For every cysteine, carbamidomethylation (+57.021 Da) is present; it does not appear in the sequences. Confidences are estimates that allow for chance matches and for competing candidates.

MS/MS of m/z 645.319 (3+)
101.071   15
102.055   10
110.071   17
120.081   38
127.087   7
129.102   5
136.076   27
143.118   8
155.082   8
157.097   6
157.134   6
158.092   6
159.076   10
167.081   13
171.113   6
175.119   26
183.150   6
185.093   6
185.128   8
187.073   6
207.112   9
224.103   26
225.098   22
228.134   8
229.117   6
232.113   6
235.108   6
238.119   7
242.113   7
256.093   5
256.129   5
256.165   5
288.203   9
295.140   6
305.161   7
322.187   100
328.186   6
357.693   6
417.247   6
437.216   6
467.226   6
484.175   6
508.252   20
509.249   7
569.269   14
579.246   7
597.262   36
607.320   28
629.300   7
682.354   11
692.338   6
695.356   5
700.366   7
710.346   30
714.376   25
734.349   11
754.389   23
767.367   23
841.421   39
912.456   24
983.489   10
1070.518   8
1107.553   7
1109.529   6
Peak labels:
175.12  y1 +R
322.19  y2 +F
437.22  y3 +D
508.25  y4 +A
607.32  y5 +V
754.39  y6 +F
841.42  y7 +S
912.46  y8 +A
983.49  y9 +A
1070.52  y10 +S
225.10  b2 +SH
484.18  b5 +N[Deamidated]SG
597.26  b6 +I
710.35  b7 +I
767.37  b8 +G
158.09  y1-NH3
305.16  y2-NH3
579.25  b6-H2O
692.34  b7-H2O
467.23  b10-H2O++
569.27  a6
682.35  a7
127.09  internal-GP-CO
143.12  internal-GI-CO
155.08  internal-GP
157.10  internal-PS-CO
159.08  internal-SA
167.08  internal-PS-H2O
171.11  internal-GI
185.09  internal-PS
187.07  internal-AD
207.11  internal-SF-CO
224.10  internal-GPS-H2O
235.11  internal-SF
238.12  internal-PSA-H2O
242.11  internal-GPS
256.13  internal-PSA
110.07  immonium H
120.08  immonium F
Possible identities:
#1 SHN[Deamidated]SGIIGPSAASFVADFR (high, 95%)
Modifications: deamidation on N3 | Chemical formula: C85H128N24O28 | Share of listed intensity explained: 75% | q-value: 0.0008 | Precursor neutral mass: 1932.935 Da | Stretches of unproven order: S1-H2, N3-G5

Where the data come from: The protease used was trypsin. Acquisition details: instrument Q Exactive HF, fragmentation HCD.